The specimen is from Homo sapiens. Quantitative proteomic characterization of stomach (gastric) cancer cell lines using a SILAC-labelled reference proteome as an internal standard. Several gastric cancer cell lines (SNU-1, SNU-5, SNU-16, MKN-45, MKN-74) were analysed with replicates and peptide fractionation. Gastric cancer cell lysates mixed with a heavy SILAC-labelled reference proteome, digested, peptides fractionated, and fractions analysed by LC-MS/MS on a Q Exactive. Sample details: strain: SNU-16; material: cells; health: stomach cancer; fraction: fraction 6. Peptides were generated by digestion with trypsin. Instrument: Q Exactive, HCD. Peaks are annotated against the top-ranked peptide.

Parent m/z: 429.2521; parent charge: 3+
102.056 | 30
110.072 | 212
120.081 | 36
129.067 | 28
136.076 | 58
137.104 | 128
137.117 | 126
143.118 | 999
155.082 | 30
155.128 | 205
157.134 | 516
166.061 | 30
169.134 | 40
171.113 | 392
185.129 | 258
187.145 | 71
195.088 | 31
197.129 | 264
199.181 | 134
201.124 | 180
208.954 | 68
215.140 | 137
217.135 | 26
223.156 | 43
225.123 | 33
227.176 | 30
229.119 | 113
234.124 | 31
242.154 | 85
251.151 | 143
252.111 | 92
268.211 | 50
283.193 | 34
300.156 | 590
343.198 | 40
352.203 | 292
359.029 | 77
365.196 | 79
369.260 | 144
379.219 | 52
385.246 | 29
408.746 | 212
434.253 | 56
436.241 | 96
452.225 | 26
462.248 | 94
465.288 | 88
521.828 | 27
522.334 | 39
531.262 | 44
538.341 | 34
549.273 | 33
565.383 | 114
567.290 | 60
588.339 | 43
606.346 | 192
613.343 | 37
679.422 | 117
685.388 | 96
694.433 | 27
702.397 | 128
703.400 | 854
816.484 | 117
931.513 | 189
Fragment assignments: 155.128 (y(1)) | 379.219 (y(3)) | 436.241 (y(4)) | 606.346 (y(6)) | 703.400 (y(7)) | 352.203 (y(7)^2) | 816.484 (y(8)) | 408.746 (y(8)^2) | 931.513 (y(9)) | 171.113 (b(2)) | 242.154 (b(3)) | 137.117 (y(1)-18) | 588.339 (y(6)-18) | 685.388 (y(7)-18) | 343.198 (y(7)-18^2) | 143.118 (a(2)) | 155.082 (internal PG) | 157.134 (internal AI-28) | 185.129 (internal AI) | 195.088 (internal GH) | 201.124 (internal ID-28) | 229.119 (internal ID) | 300.156 (internal AID) | 365.196 (internal GLGH) | 462.248 (internal PGLGH) | 110.072 (imm. H)
Top hit: AVAIDLPGLGHSK(+8.01) (prob. 0.99)
PTMs: a heavy SILAC label on K13
Calculated mass: 1284.7281 Da
Bond coverage: 9 of 12
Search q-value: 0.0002
Source protein: Putative protein-lysine deacylase ABHD14B (ABHD14B, Q96IU4)
Organism: Homo sapiens
Precursor neutral mass: 1284.734 Da
Residues whose order the peaks leave open: A1-V2, G8-L9, H11-S12